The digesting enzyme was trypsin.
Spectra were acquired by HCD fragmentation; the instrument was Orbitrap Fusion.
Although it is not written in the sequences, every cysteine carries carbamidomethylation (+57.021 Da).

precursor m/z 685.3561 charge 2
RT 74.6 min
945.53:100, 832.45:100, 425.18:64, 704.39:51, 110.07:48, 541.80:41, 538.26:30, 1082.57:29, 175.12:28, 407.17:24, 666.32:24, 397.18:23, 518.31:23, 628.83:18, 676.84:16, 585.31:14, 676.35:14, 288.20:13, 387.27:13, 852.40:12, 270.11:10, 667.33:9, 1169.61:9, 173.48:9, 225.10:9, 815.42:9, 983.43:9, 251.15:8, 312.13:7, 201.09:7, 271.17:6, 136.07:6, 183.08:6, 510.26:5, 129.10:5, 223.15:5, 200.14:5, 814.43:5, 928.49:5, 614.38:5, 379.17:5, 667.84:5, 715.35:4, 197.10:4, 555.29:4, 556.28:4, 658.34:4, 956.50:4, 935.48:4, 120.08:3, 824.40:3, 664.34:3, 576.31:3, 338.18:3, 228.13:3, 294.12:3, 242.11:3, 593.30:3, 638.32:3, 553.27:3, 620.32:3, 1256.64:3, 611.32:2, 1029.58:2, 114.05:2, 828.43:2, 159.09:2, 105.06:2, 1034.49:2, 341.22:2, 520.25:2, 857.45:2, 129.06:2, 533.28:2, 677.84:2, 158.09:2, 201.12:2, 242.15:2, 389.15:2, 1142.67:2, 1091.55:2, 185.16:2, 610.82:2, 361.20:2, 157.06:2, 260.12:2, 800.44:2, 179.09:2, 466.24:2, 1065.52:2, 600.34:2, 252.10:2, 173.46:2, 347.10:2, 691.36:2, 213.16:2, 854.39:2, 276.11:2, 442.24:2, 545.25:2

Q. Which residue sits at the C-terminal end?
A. Arginine [R].

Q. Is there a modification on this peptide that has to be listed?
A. Yes, this peptide carries acetylation on the N-terminus.

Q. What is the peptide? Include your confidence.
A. (+42.01)-ASSHLQWMVIR (confidence 99%)

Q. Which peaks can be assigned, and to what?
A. 110.07 H immonium, 114.05 b1, 158.09 y1-NH3, 159.09 W immonium, 175.12 y1, 183.08 b2-H2O, 185.16 int. VI-CO, 197.10 int. SH-CO, 201.09 b2, 213.16 int. VI, 223.15 int. HL-CO, 225.10 int. SH, 242.15 int. LQ, 251.15 int. HL, 260.12 a3, 270.11 b3-H2O, 271.17 y2-NH3, 288.20 y2, 294.12 int. SSH-H2O, 312.13 int. SSH, 338.18 int. SHL, 387.27 y3, 397.18 a4, 407.17 b4-H2O, 425.18 b4, 466.24 int. SHLQ, 510.26 a5, 518.31 y4, 520.25 b5-H2O, 533.28 y8-NH3^2, 538.26 b5, 541.80 y8^2, 545.25 int. QWMV, 576.31 y9-H2O^2, 585.31 y9^2, 620.32 y10-NH3^2, 628.83 y10^2, 638.32 a6, 666.32 b6, 676.35 precursor-H2O^2, 676.84 precursor-NH3^2, 704.39 y5, 815.42 y6-NH3, 824.40 a7, 832.45 y6, 852.40 b7, 928.49 y7-NH3, 945.53 y7, 983.43 b8, 1169.61 y9, 1256.64 y10

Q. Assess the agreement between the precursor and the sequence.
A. That is an error of +0.3 ppm, since the calculated m/z is 685.3559.

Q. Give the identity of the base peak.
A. The peak at m/z 945.53 belongs to y7, i.e. the last 7 residues (LQWMVIR), charge 1+.

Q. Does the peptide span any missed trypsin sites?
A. No, none.